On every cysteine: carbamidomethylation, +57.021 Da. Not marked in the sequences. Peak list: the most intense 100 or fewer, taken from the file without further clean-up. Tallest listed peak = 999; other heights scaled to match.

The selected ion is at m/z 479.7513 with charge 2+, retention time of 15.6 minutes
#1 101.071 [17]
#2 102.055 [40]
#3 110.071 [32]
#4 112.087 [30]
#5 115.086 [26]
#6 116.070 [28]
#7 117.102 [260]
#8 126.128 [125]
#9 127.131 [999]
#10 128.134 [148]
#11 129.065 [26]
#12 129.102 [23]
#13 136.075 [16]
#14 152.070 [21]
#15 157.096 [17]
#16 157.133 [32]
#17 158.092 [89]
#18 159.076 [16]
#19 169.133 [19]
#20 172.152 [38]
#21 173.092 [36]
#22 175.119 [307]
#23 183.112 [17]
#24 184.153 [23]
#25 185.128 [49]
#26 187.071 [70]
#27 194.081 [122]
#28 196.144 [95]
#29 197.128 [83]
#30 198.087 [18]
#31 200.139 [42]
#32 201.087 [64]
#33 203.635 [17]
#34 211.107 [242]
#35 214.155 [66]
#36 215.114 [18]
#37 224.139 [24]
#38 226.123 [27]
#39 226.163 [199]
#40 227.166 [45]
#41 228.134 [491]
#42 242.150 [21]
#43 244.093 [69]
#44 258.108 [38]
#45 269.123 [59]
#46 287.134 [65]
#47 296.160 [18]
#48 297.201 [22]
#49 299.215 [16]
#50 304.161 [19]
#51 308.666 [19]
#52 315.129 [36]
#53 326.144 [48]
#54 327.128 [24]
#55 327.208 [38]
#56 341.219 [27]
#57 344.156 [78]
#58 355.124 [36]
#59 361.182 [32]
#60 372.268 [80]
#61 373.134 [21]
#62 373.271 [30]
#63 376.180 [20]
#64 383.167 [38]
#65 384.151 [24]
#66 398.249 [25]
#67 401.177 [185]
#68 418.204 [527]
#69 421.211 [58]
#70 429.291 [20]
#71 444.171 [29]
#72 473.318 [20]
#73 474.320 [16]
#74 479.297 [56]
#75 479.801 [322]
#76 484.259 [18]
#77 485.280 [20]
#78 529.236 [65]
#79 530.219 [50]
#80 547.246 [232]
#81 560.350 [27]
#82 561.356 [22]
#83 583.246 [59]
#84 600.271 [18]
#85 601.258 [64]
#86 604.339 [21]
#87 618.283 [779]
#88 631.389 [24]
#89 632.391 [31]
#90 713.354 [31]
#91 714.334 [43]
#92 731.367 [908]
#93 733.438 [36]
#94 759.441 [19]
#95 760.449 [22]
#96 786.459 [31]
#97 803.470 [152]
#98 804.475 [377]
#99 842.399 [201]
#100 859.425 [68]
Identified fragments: 175.119 y1+ | 304.161 y2+ | 361.182 y3+ | 418.204 y4+ | 547.246 y5+ | 618.283 y6+ | 731.367 y7+ | 859.425 y8+ | 228.134 b2+ | 341.219 b3+ | 158.092 y1-NH3+ | 287.134 y2-NH3+ | 344.156 y3-NH3+ | 401.177 y4-NH3+ | 529.236 y5-H2O+ | 530.219 y5-NH3+ | 600.271 y6-H2O+ | 601.258 y6-NH3+ | 713.354 y7-H2O+ | 714.334 y7-NH3+ | 842.399 y8-NH3+ | 421.211 y8-H2O++ | 211.107 b2-NH3+ | 200.139 a2+ | 157.133 internal IA-CO | 159.076 internal EG-CO | 173.092 internal AE-CO | 185.128 internal IA | 187.071 internal EG | 201.087 internal AE | 214.155 internal QI-CO | 242.150 internal QI | 244.093 internal EGG | 258.108 internal AEG | 315.129 internal AEGG | 373.134 internal EGGE | 101.071 Imm-Q | 102.055 Imm-E | 112.087 Imm-R-NH3
Ranking:
* VQIAEGGER (0.99)
Modified residues: none; Precursor error: +0.1 ppm; Cleavages seen: 8 of 8; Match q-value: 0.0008; Measured neutral mass: 957.488 Da; Order not fixed by the main ion series: none

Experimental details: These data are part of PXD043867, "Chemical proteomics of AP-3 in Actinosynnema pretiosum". Organism: Actinosynnema pretiosum. Experimental condition: strain: ATCC 31280; material: mycelium cell lysate; genotype: wild type; extract: photoaffinity probe pull-down, streptavidin enrichment; tmt mix: dead-YNE control probe (126) and QG-YNE AP-3 probe (127). Proteins were cut into peptides with trypsin. Spectra from Orbitrap Fusion Lumos, fragmentation method HCD.